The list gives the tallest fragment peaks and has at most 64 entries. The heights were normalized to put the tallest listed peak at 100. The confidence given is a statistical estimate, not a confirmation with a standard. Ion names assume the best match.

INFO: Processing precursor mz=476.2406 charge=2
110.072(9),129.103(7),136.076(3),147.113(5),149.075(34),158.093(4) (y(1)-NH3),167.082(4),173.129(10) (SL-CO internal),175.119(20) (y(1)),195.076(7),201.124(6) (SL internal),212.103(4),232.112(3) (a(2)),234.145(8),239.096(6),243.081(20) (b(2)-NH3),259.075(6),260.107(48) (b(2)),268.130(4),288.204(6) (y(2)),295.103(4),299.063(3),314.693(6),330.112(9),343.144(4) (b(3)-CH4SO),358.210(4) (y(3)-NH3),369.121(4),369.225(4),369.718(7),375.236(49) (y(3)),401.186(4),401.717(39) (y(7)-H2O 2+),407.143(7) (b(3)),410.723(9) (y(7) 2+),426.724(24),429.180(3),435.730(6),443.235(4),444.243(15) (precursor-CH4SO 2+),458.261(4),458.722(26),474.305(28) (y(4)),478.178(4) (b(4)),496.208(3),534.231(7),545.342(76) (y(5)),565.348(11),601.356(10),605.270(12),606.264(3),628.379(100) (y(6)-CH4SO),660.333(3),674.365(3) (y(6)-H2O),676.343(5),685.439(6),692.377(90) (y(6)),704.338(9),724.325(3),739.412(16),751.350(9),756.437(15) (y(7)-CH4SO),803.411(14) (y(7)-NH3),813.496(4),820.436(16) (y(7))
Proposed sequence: MQM[Oxidation]AVSLR (99%)
Modifications: oxidation on M3
Molecular formula: C38H70N12O12S2
Share of listed intensity explained: 66%
Backbone bonds with an ion: 7 of 7
Organism: Homo sapiens
Measured neutral mass: 950.467 Da

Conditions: Sample from Homo sapiens. Protease for the digest: trypsin. Fragmentation used: HCD.